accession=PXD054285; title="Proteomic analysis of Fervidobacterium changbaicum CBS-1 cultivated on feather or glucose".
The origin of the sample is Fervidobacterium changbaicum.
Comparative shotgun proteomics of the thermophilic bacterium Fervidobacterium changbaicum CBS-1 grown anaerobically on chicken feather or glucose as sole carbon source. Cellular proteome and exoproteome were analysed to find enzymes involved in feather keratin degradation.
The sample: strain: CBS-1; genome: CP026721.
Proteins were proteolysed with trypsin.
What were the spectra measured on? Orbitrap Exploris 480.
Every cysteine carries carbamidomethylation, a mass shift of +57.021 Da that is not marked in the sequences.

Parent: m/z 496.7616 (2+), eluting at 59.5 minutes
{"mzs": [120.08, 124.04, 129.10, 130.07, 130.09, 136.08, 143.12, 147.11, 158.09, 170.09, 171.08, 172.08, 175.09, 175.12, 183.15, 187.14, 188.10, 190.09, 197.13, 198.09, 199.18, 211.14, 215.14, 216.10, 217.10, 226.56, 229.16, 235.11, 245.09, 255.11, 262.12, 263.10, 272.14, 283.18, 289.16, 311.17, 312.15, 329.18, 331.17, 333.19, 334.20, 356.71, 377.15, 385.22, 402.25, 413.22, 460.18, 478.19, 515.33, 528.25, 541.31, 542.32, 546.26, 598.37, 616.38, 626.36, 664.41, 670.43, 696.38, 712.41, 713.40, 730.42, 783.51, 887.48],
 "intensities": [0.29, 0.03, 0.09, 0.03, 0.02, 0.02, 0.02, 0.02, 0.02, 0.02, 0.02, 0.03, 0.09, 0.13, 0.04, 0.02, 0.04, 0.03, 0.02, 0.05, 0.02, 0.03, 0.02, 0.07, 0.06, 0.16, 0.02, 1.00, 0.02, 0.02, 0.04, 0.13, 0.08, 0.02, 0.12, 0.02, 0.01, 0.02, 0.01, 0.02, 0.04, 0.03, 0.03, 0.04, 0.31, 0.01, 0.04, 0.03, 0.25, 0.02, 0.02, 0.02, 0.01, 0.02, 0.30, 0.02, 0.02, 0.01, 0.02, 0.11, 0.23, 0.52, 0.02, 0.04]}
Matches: {"DFNTLINR": "99%"}
Mods: none; Theoretical neutral mass: 991.5087 Da; Mass error: -0.0 ppm; Cleavages seen: 6 of 7; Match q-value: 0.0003; Protein: Peptide ABC transporter substrate-binding protein (CBS1_06675, A0ABX5QSF3); Organism: Fervidobacterium changbaicum; Observed mass: 991.509 Da; Termini: one end was not made by the enzyme; Order not shown by the fragments: D1-F2
Peak labels:
120.08 → imm F
158.09 → y1-NH3
175.12 → y1
187.14 → internal TL-CO
188.10 → internal NT-CO
197.13 → internal TL-H2O
198.09 → internal NT-H2O
215.14 → internal TL
216.10 → internal NT
235.11 → a2
245.09 → b2-H2O
262.12 → internal FN
263.10 → b2
272.14 → y2-NH3
289.16 → y2
311.17 → internal NTL-H2O
329.18 → internal NTL
356.71 → y6-H2O²⁺
377.15 → b3
385.22 → y3-NH3
402.25 → y3
460.18 → b4-H2O
478.19 → b4
515.33 → y4
598.37 → y5-H2O
616.38 → y5
712.41 → y6-H2O
713.40 → y6-NH3
730.42 → y6